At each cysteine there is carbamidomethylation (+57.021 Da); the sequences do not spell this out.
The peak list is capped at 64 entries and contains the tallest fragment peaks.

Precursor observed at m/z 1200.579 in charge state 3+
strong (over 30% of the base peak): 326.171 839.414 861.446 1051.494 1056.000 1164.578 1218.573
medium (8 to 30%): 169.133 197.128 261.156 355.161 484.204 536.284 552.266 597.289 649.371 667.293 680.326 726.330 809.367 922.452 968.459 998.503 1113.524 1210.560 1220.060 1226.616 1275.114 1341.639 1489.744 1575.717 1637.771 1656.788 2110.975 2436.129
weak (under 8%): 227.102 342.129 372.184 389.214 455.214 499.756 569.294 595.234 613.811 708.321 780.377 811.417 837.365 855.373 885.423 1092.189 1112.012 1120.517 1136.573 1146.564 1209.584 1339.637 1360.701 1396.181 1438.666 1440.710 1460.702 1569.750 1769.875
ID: PVEPEQELEIPVEPEDISEVDLDHPDLFQNK
P(correct): 99%
Alternatives: none found
Mods: none
Share of listed intensity explained: 85%
Bond coverage: 23 of 30
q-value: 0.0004
Protein's organism: Bos taurus
Neutral mass: 3598.715 Da
Residues the ladder does not order: P1-V2, P4-E5, P11-V12, P14-D16, P25-D26, N30-K31
Peak assignments: a2 at 169.133; b2 at 197.128; int EP at 227.102; y2 at 261.156; b3 at 326.171; int PED at 342.129; int PEQ at 355.161; y3-NH3 at 372.184; y3 at 389.214; int VEPE at 455.214; int EPEQ at 484.204; y8 2+ at 499.756; y4 at 536.284; b5 at 552.266; int PEQEL at 597.289; y10 2+ at 613.811; y5 at 649.371; int PVEPED at 667.293; b6 at 680.326; int PEQELE at 726.330; b7 at 809.367; y7 at 861.446; b8 at 922.452; y8 at 998.503; b9 at 1051.494; y18 2+ at 1056.000; y28 3+ at 1092.189; y19-NH3 2+ at 1112.012; y9 at 1113.524; y19 2+ at 1120.517; b10-H2O at 1146.564; b10 at 1164.578; y10-NH3 at 1209.584; y21 2+ at 1218.573; y10 at 1226.616; y22 2+ at 1275.114; y23 2+ at 1339.637; y11 at 1341.639; b12 at 1360.701; y24 2+ at 1396.181; y12 at 1440.710; y25 2+ at 1460.702; b13 at 1489.744; y13 at 1569.750; y28 2+ at 1637.771; y14 at 1656.788; y15 at 1769.875; y18 at 2110.975; y21 at 2436.129

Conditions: Sample source (organism): Bos taurus. Sample details: material: anterior pituitary; time: 21 weeks of age. Enzyme used for proteolysis: trypsin. The instrument was Q Exactive HF, and the fragmentation method was HCD.